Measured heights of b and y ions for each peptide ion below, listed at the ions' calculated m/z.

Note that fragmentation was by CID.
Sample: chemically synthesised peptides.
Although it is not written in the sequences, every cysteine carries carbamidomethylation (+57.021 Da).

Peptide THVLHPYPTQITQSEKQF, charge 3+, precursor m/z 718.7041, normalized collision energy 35
226.137 21 "b4^2", 239.114 70 "b2", 276.145 97 "y4^2", 294.145 66 "y2", 338.182 58 "b3", 343.193 45 "b6^2", 422.240 83 "y3", 424.724 60 "b7^2",
434.214 50 "y7^2", 451.266 163 "b4", 473.251 94 "b8^2", 490.756 125 "y8^2", 523.775 84 "b9^2", 551.282 147 "y4", 588.325 846 "b5", 605.309 89 "y10^2",
638.314 284 "y5", 644.346 790 "b11^2", 653.836 485 "y11^2", 685.378 175 "b6", 694.870 204 "b12^2", 758.899 273 "b13^2", 766.373 137 "y6", 783.894 250 "y13^2",
802.415 128 "b14^2", 848.441 214 "b7", 852.423 112 "y14^2", 866.936 249 "b15^2", 867.421 407 "y7", 908.965 94 "y15^2", 930.984 863 "b16^2", 945.494 37 "b8",
958.499 456 "y16^2", 980.505 112 "y8", 995.013 999 "b17^2", 1046.542 53 "b9", 1108.563 24 "y9", 1174.600 82 "b10", 1209.611 51 "y10", 1287.684 72 "b11",
1306.664 65 "y11", 1388.732 17 "b12", 1516.791 9 "b13", 1566.780 2 "y13"

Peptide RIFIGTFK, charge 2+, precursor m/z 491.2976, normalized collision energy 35
147.113 145 "y1", 265.676 6 "b4^2", 270.192 30 "b2", 283.171 6 "y5^2", 294.181 342 "y2", 294.187 342 "b5^2", 344.711 25 "b6^2", 395.229 203 "y3",
417.261 176 "b3", 418.245 29 "b7^2", 452.250 178 "y4", 530.345 335 "b4", 565.334 55 "y5", 587.366 180 "b5", 688.414 772 "b6", 712.403 86 "y6",
825.487 96 "y7", 835.482 999 "b7"

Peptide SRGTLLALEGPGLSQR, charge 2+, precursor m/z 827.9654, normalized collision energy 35
244.140 13 "b2", 301.162 3 "b3", 303.178 10 "y2", 390.210 26 "y3", 402.210 13 "b4", 422.220 2 "y8^2", 471.274 14 "b9^2", 503.294 20 "y4",
514.280 6 "y10^2", 515.294 27 "b5", 548.311 10 "b11^2", 560.315 19 "y5", 627.364 12 "y12^2", 628.378 151 "b6", 633.364 9 "b13^2", 657.368 115 "y6",
699.415 124 "b7", 706.399 13 "y14^2", 714.389 999 "y7", 740.910 8 "b15^2", 784.449 110 "y15^2", 812.499 150 "b8", 843.432 161 "y8", 941.541 808 "b9",
956.516 229 "y9", 998.563 147 "b10", 1027.553 388 "y10", 1095.616 9 "b11", 1140.637 180 "y11", 1152.637 51 "b12", 1253.721 64 "y12", 1265.721 84 "b13",
1352.753 40 "b14", 1354.769 30 "y13", 1411.790 200 "y14", 1480.812 98 "b15"

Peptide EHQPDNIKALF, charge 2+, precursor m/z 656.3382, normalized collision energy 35
267.109 201 "b2", 279.170 43 "y2", 296.197 13 "y5^2", 304.127 22 "b5^2", 350.207 20 "y3", 353.218 32 "y6^2", 361.149 4 "b6^2", 395.167 288 "b3",
417.691 10 "b7^2", 459.258 19 "y8^2", 478.302 90 "y4", 481.738 49 "b8^2", 492.220 37 "b4", 517.257 269 "b9^2", 523.287 78 "y9^2", 573.799 999 "b10^2",
591.386 81 "y5", 591.817 81 "y10^2", 607.247 79 "b5", 705.429 39 "y6", 721.290 43 "b6", 820.456 33 "y7", 834.374 132 "b7", 917.509 559 "y8",
962.469 61 "b8", 1033.506 34 "b9", 1045.568 94 "y9", 1146.590 30 "b10", 1182.627 7 "y10"

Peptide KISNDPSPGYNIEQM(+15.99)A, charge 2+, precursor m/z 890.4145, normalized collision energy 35
329.218 14 "b3", 365.149 88 "y3", 443.261 26 "b4", 448.727 1 "b9^2", 494.192 27 "y4", 530.259 12 "b10^2", 558.288 614 "b5", 587.280 9 "b11^2",
607.276 72 "y5", 643.822 13 "b12^2", 655.341 23 "b6", 708.344 16 "b13^2", 721.319 168 "y6", 742.373 956 "b7", 772.373 68 "b14^2", 839.426 43 "b8",
845.891 678 "b15^2", 896.447 9 "b9", 941.403 22 "y8", 1038.456 999 "y9", 1059.510 338 "b10", 1125.488 56 "y10", 1173.553 112 "b11", 1222.541 746 "y11",
1286.638 304 "b12", 1337.568 72 "y12", 1415.680 230 "b13", 1451.611 50 "y13", 1538.643 94 "y14", 1543.739 178 "b14", 1651.727 1 "y15"

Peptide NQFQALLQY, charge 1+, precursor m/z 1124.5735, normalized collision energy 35
390.177 25 "b3", 423.224 7 "y3", 518.236 57 "b4", 536.308 16 "y4", 589.273 181 "b5", 607.345 42 "y5", 702.357 518 "b6", 735.404 70 "y6",
815.441 999 "b7", 882.472 93 "y7", 943.500 952 "b8", 1010.531 18 "y8"

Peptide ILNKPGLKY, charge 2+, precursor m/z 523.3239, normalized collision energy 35
182.081 520 "y1", 227.175 280 "b2", 235.160 27 "b4^2", 310.176 108 "y2", 312.197 12 "b6^2", 341.218 145 "b3", 353.218 31 "y6^2", 368.739 31 "b7^2",
410.240 231 "y7^2", 423.260 164 "y3", 432.787 999 "b8^2", 466.782 533 "y8^2", 469.313 78 "b4", 480.282 79 "y4", 566.366 17 "b5", 577.334 471 "y5",
623.388 50 "b6", 705.429 158 "y6", 736.472 226 "b7", 819.472 946 "y7", 864.567 990 "b8", 932.556 94 "y8"

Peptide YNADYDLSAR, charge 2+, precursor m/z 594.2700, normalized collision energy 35
175.119 11 "y1", 246.156 35 "y2", 278.114 406 "b2", 281.153 1 "y5^2", 333.188 175 "y3", 349.151 147 "b3", 362.685 1 "y6^2", 420.198 2 "y7^2",
446.272 144 "y4", 455.717 10 "y8^2", 464.178 134 "b4", 512.738 39 "y9^2", 561.299 315 "y5", 627.241 83 "b5", 724.362 405 "y6", 742.268 62 "b6",
839.389 473 "y7", 855.352 70 "b7", 910.427 999 "y8", 942.384 23 "b8", 1013.421 12 "b9", 1024.469 74 "y9"

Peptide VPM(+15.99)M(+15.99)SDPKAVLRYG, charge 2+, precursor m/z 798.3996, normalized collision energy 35
239.103 1 "y2", 344.164 4 "b3", 395.204 26 "y3", 403.748 1 "y7^2", 452.274 6 "y8^2", 491.199 9 "b4", 495.225 9 "b9^2", 508.288 79 "y4",
553.304 4 "y10^2", 578.231 6 "b5", 601.301 2 "b11^2", 607.356 35 "y5", 678.393 46 "y6", 679.352 58 "b12^2", 693.258 485 "b6", 700.339 109 "y12^2",
748.865 207 "y13^2", 760.884 40 "b13^2", 806.488 4 "y7", 903.541 999 "y8", 918.406 14 "b8", 989.443 10 "b9", 1018.568 22 "y9", 1088.511 40 "b10",
1105.600 27 "y10", 1201.596 13 "b11", 1252.635 20 "y11", 1357.697 1 "b12", 1399.671 15 "y12", 1496.724 1 "y13"